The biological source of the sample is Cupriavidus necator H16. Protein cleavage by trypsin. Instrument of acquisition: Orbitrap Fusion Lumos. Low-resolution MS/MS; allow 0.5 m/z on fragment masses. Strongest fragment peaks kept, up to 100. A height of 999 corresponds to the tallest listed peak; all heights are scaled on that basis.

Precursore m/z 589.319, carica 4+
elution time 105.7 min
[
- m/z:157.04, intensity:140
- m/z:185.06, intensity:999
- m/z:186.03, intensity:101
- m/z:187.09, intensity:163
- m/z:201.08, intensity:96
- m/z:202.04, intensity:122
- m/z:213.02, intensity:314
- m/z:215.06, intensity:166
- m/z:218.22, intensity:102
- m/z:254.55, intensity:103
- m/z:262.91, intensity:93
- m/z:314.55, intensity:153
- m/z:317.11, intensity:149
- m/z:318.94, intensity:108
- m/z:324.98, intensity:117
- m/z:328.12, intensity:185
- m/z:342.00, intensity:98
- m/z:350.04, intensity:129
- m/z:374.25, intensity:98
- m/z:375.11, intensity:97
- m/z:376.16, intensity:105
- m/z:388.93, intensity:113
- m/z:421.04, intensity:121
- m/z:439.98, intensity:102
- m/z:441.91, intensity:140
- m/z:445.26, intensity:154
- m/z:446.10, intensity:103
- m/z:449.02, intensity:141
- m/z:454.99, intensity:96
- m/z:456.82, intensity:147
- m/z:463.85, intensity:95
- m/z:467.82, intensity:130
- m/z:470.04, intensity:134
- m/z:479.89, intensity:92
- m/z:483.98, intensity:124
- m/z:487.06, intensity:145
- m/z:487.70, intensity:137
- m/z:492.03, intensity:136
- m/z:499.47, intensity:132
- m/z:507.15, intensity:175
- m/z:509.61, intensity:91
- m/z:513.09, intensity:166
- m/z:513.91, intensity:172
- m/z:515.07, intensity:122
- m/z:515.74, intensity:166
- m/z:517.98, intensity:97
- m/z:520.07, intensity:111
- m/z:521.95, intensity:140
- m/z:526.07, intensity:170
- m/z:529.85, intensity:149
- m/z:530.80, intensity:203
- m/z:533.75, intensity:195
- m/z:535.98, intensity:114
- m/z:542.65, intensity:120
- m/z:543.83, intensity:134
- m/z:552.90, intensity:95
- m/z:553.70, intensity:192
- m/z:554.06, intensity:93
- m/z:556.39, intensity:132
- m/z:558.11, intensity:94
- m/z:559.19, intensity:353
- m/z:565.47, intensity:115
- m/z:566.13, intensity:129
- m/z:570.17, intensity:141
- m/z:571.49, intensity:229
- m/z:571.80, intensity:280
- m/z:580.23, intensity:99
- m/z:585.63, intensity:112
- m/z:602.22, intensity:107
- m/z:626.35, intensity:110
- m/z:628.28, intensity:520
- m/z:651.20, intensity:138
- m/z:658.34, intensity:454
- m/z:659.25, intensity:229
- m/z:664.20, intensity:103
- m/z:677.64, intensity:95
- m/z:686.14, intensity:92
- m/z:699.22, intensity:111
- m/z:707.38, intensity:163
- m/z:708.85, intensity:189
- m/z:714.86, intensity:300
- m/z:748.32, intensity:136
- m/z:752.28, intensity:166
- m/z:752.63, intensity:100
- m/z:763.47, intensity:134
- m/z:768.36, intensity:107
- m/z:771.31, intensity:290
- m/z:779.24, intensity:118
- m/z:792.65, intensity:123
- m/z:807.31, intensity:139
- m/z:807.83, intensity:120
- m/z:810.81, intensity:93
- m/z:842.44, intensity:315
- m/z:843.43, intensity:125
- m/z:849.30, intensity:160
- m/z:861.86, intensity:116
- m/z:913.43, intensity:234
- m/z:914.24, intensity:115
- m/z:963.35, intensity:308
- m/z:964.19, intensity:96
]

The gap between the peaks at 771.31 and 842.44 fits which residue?
The peaks are 71.13 apart, matching alanine (A) with residue mass 71.04.

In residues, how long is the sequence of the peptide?
It contains 22 residues.

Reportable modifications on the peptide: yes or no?
Yes. To be listed: oxidation on M5.

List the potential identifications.
VLSDM(+15.99)AIHDKPAFAAIVNQVKA, 98%

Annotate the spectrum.
| m/z | ion |
|---|---|
| 185.06 | a2+ |
| 213.02 | b2+ |
| 317.11 | y3+ |
| 445.26 | y4+ |
| 559.19 | y5+ |
| 658.34 | y6+ |
| 659.25 | y6+ 13C |
| 714.86 | y20+++ |
| 771.31 | y7+ |
| 842.44 | y8+ |
| 843.43 | y8+ 13C |
| 913.43 | y9+ |
| 914.24 | y9+ 13C |

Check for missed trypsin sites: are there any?
The count is 1, after K21.

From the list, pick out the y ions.
y3, y4, y5, y6, y7, y8, y9 and y20.

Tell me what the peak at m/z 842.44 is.
At m/z 842.44 the ion is y8+, which denotes the last 8 residues (AIVNQVKA), charge 1+.

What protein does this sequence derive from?
Large ribosomal subunit protein bL20 (rplT, Q0KBZ0), residues 94 to 115.